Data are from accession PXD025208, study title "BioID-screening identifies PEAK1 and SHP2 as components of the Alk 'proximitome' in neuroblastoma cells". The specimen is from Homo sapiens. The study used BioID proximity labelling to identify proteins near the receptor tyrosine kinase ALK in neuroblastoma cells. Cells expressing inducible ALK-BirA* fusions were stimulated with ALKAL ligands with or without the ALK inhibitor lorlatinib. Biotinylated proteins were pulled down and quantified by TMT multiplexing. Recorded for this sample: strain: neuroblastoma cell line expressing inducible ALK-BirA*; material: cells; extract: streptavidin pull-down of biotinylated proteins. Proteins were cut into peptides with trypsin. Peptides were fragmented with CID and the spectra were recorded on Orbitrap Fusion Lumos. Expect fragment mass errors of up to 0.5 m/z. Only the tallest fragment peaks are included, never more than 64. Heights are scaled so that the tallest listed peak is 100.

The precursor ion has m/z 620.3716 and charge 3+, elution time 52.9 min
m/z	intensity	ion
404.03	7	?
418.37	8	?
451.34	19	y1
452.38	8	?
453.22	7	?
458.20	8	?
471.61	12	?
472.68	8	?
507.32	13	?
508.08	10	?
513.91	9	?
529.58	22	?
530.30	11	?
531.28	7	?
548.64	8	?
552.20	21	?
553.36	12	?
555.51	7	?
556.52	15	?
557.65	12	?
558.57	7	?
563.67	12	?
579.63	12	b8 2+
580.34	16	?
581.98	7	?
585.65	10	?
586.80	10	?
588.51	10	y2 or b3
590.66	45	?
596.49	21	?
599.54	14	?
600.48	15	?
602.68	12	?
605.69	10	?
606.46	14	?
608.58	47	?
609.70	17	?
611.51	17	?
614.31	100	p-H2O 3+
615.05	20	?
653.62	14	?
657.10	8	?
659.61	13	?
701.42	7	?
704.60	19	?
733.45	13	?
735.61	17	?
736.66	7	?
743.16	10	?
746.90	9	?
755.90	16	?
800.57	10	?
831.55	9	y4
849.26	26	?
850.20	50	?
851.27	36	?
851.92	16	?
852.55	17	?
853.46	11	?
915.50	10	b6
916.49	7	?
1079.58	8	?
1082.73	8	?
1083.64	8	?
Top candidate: (tmtpro)-VALQAQIENHK(tmtpro) (0.90)
Cleavages seen: 4 of 10
From protein: Nesprin-2 (SYNE2, Q8WXH0)
Location: 4770-4780
Neutral mass: 1858.093 Da
Order not fixed by the main ion series: V1-Q6, N9-H10